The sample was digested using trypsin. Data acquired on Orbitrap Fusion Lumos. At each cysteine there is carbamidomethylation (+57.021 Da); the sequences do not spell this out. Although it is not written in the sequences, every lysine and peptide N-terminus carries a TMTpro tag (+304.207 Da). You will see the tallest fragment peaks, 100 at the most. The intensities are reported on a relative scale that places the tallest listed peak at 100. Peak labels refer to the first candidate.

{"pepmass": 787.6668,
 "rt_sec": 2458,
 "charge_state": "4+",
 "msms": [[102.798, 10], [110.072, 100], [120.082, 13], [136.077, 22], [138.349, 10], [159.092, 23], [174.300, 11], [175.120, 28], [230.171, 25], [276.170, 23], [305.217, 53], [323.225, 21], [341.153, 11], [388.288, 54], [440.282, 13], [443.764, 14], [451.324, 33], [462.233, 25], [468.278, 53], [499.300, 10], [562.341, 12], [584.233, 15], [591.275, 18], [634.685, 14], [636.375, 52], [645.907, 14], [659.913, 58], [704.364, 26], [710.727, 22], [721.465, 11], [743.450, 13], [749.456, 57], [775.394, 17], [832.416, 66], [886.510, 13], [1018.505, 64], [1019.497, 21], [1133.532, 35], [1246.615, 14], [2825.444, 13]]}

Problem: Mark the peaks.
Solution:
110.072 immonium H
832.416 y8
1018.505 y9
659.913 b6++
749.456 b4
305.217 intact tag
468.278 b1
636.375 b3
1133.532 y10
175.120 y1
704.364 y6
462.233 y4
159.092 immonium W
276.170 y2
136.077 immonium Y
710.727 b13+++
591.275 y5
775.394 y7
584.233 internal PENQD
443.764 b5++
634.685 b11+++
1246.615 y11
886.510 b5
440.282 b6+++
721.465 a4

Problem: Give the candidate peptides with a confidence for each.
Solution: {"YPALHKPENQDIDWGALEGETR": "99%"}